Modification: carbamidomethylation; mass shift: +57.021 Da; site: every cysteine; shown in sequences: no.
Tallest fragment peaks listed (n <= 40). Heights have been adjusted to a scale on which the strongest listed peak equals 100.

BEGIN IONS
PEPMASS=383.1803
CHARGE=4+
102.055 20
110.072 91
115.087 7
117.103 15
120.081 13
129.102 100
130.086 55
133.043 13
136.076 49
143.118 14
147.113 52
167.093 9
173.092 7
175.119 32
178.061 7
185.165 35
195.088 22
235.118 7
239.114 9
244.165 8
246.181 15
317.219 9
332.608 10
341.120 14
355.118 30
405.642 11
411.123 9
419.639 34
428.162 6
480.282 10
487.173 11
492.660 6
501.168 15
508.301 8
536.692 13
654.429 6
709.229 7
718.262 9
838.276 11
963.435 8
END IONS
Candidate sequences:
1. LVCGHCGHEYAVK (confidence 90%)
Elemental formula: C65H100N20O19S2; Precursor error: +0.4 ppm; From protein: Multifunctional methyltransferase subunit trm112 (rmt-1, Q8X0S4); Residues: 102-114; Taxon: Neurospora crassa; Precursor neutral mass: 1528.692 Da
Assigned peaks:
102.06 → Imm-E
110.07 → Imm-H
129.10 → y1-H2O
130.09 → y1-NH3
133.04 → Imm-C(cam)
136.08 → Imm-Y
147.11 → y1
167.09 → GH-CO internal
185.17 → a2
195.09 → GH internal
246.18 → y2
317.22 → y3
355.12 → CGH internal
480.28 → y4
963.44 → y8

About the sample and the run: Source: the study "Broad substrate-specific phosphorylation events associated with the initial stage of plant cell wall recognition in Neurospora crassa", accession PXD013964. Biological source: Neurospora crassa. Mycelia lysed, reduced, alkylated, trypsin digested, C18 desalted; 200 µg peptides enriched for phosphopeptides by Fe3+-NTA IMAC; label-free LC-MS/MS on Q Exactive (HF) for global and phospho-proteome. Proteolysis was carried out with trypsin.